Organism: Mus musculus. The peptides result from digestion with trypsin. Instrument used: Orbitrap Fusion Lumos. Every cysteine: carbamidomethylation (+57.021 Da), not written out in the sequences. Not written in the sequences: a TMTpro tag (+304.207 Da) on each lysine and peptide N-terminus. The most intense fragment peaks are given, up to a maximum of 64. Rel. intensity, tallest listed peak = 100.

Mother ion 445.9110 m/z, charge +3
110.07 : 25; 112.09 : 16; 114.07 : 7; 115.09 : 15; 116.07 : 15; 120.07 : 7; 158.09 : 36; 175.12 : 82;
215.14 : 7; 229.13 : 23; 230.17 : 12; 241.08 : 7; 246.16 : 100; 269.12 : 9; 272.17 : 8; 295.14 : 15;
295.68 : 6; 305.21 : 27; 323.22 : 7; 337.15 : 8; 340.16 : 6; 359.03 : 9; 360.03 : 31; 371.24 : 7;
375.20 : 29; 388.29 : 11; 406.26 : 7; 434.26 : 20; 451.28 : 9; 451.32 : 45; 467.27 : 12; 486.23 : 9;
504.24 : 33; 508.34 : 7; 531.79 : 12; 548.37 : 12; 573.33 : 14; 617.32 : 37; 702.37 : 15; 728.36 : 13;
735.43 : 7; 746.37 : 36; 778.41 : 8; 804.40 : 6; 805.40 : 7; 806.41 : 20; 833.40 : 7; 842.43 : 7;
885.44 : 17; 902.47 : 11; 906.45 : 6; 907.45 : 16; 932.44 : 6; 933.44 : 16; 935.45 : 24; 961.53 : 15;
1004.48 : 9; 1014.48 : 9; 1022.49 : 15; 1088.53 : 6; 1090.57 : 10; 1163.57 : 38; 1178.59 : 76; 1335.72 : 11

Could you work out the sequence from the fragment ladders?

The precursor is at m/z 445.9110, its charge is 3+, and its neutral mass is 1334.711 Da.

y ladder as read from the C-terminus, with water plus a proton (19.018) as the base:
y1 175.12: +156.10 = R
y2 246.16: +71.04 = A
y3 375.20: +129.04 = E
y4 504.24: +129.04 = E
y5 617.32: +113.08 = L/I
y6 746.37: +129.05 = E
y7 902.47: +156.10 = R
Between the last y ion and the whole peptide (MH+): 433.25 = E with the terminal +304.21

b series from the N-terminal end, starting value H+ (1.007):
b1 434.26: +433.25 = E with the terminal +304.21
b? 961.53: +527.27 = residues not identified by this step
b? 1090.57: +129.04 = E
Between the last b ion and the whole peptide (MH+ - H2O): 227.14 = a gap that could be A + R, or L/I + N, or Q + V

matched_peptide = ERELEEAR; calculated_mass = 1334.711 Da. These steps cannot tell L from I.

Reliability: 99%
Peak annotations: {"246.16": "y2+", "175.12": "y1+", "617.32": "y5+", "158.09": "y1-NH3+", "746.37": "y6+", "504.24": "y4+", "375.20": "y3+", "305.21": "tag ion", "229.13": "y2-NH3+", "434.26": "b1+", "885.44": "y7-NH3+", "112.09": "Imm-R-NH3", "702.37": "b3-NH3+", "961.53": "b5+", "573.33": "b2-NH3+", "728.36": "y6-H2O+", "902.47": "y7+", "1335.72": "parent+", "1090.57": "b6+", "486.23": "y4-H2O+", "406.26": "a1+", "295.68": "b2++"}